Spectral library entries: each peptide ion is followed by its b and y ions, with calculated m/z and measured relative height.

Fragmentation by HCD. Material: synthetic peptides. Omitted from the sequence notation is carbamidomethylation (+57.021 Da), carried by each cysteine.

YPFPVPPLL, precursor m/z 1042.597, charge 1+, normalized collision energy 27
261.123	4	b2
342.239	4	y3
408.192	5	b3
439.292	100	y4
505.245	4	b4
604.313	12	b5
635.413	5	y6
782.481	2	y7

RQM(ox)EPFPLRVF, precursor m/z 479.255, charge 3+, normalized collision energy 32
166.086	3	y1
216.605	8	b3++
281.126	12	b4++
285.167	6	b2
316.200	13	y5++
329.652	3	b5++
421.256	3	y3
432.202	15	b3
534.340	12	y4
561.245	68	b4
631.393	100	y5
658.298	7	b5
805.366	5	b6
875.514	5	y7

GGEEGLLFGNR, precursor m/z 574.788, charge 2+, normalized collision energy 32
115.050	19	b2
175.119	8	y1
244.093	27	b3
289.162	4	y2
346.183	46	y3
373.135	9	b4
430.157	5	b5
493.252	89	y4
543.241	7	b6
606.336	100	y5
656.325	3	b7
719.420	26	y6
776.441	97	y7
905.484	39	y8
1034.526	2	y9

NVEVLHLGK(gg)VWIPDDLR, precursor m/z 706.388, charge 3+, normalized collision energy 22
214.119	17	b2
288.203	8	y2
308.158	8	y5++
343.161	7	b3
364.701	3	y6++
442.230	4	b4
518.257	6	y4
552.812	12	b9++
602.346	31	b10++
615.310	100	y5
628.343	4	y9++
695.385	36	b11++
728.394	27	y6
751.928	70	b12++
781.926	4	y12++
838.468	11	y13++
862.478	8	b8
888.002	7	y14++
914.473	36	y7
915.481	18	b15++
952.523	44	y15++
1013.541	7	y8
1203.684	6	b10

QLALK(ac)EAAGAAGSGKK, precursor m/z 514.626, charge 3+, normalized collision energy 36
147.113	12	y1
238.645	1	y5++
242.150	12	b2
274.164	10	y6++
275.208	6	y2
298.692	7	b5++
309.682	6	y7++
313.187	13	b3
332.229	9	y3
338.193	13	y8++
363.213	9	b6++
373.711	8	y9++
398.732	5	b7++
419.261	11	y4
426.271	13	b4
473.751	3	y11++
476.283	48	y5
547.320	62	y6
558.804	26	y12++
596.377	8	b5
615.346	7	y13++
618.357	23	y7
650.865	7	y14++
675.378	100	y8
707.407	34	y15++
725.419	16	b6
746.416	58	y9
796.456	6	b7
817.453	38	y10
924.515	1	b9
946.495	27	y11
1116.601	4	y12

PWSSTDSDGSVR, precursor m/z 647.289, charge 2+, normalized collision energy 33
175.119	8	y1
284.139	44	b2
371.171	9	b3
418.241	23	y4
458.203	2	b4
533.268	3	y5
598.763	3	y11++
620.300	20	y6
674.278	2	b6
735.327	11	y7
836.374	12	y8
923.406	23	y9
1010.439	100	y10
1196.518	24	y11

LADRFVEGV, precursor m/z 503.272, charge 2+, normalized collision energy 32
118.086	53	y1
175.108	74	y2
185.128	17	b2
300.155	3	b3
302.166	2	b5++
304.150	5	y3
351.700	2	b6++
416.222	1	b7++
444.732	1	b8++
456.257	24	b4
603.325	31	b5
702.393	65	b6
706.388	10	y6
821.415	56	y7
831.436	100	b7
888.457	53	b8
892.452	59	y8

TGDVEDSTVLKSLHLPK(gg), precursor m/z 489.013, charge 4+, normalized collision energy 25
131.081	35	y1++
159.076	75	b2
179.608	7	y2++
236.150	2	y3++
261.156	12	y1
274.103	85	b3
350.554	3	y8+++
358.208	100	y2
373.172	20	b4
446.270	4	y11+++
468.785	5	y7++
471.293	9	y3
484.612	7	y12+++
494.919	25	b14+++
502.214	6	b5
525.327	9	y8++
527.626	10	y13+++
532.614	12	b15+++
560.649	31	y14+++
574.861	6	y9++
598.991	18	y15+++
617.999	8	y16+++
625.385	6	y10++
668.901	13	y11++
726.414	46	y12++
741.875	28	b14++
790.936	90	y13++
808.468	6	y6
840.470	9	y14++
897.983	5	y15++

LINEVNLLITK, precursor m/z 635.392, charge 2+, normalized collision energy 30
147.113	3	y1
227.175	41	b2
248.160	13	y2
341.218	17	b3
361.245	12	y3
470.261	7	b4
474.329	7	y4
569.329	3	b5
578.850	2	y10++
587.413	4	y5
683.372	7	b6
701.456	21	y6
796.456	5	b7
800.524	27	y7
929.567	16	y8
1043.609	100	y9
1156.694	5	y10